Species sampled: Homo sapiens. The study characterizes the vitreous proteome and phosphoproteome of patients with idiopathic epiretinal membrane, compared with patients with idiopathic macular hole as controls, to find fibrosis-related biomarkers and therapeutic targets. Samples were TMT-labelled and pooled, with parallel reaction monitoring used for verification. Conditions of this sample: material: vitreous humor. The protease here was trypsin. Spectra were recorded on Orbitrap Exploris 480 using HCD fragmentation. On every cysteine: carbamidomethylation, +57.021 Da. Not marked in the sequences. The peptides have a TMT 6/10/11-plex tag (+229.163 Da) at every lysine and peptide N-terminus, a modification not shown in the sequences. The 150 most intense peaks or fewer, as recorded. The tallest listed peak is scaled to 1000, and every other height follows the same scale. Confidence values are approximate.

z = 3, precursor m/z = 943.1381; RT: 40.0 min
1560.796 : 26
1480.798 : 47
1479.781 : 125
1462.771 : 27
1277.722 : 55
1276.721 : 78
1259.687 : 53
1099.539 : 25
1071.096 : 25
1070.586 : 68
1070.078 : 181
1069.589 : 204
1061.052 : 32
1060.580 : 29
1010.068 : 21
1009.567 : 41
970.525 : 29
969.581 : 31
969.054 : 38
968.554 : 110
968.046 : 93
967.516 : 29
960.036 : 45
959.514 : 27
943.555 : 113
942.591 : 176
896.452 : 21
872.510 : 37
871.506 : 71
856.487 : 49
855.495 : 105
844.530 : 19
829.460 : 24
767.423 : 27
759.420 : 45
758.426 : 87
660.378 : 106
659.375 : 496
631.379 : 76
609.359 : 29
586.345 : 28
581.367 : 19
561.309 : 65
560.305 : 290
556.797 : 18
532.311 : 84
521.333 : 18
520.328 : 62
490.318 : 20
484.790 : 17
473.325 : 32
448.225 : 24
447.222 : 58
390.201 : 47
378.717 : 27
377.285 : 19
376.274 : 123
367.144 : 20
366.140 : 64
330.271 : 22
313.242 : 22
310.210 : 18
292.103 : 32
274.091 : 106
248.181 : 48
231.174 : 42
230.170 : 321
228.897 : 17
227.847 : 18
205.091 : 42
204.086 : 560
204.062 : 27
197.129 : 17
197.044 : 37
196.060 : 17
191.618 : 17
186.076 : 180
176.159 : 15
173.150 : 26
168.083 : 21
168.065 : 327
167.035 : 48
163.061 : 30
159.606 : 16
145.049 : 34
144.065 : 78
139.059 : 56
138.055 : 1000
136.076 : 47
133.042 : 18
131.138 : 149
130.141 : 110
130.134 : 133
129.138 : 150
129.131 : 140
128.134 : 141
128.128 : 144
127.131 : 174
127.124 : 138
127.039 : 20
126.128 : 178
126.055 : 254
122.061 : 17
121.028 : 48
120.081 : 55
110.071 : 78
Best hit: CGLVPVLAENYNK plus an N-glycan near 892 Da; its composition is open 90%
Neutral mass: 2826.392 Da
Matched peaks: reporter at 126.128, reporter at 127.124, reporter at 127.131, reporter at 128.128, reporter at 128.134, reporter at 129.131, reporter at 129.138, reporter at 130.134, reporter at 130.141, reporter at 131.138, immonium C(cam) at 133.042, immonium Y at 136.076, ox HexNAc fragment at 138.055, ox HexNAc fragment+i at 139.059, ox HexNAc fragment at 144.065, ox HexNAc-2H2O at 168.065, ox HexNAc-H2O at 186.076, int(VP) at 197.129, ox HexNAc at 204.086, ox HexNAc+i at 205.091, tag ion at 230.170, tag ion+i at 231.174, int(LVP) at 310.210, ox HexHexNAc at 366.140, ox HexHexNAc+i at 367.144, y1 at 376.274, b1 at 390.201, b2 at 447.222, b2+i at 448.225, y2 at 490.318, a3 at 532.311, b3 at 560.305, b3+i at 561.309, a4 at 631.379, b4 at 659.375, b4+i at 660.378, y4 at 767.423, b6 at 855.495, Y0(2+) at 968.046, Y0(2+)+i at 968.554, Y0(2+)+2i at 969.054, Y1(2+) at 1069.589, y9-NH3 at 1259.687, y9 at 1276.721, y9+i at 1277.722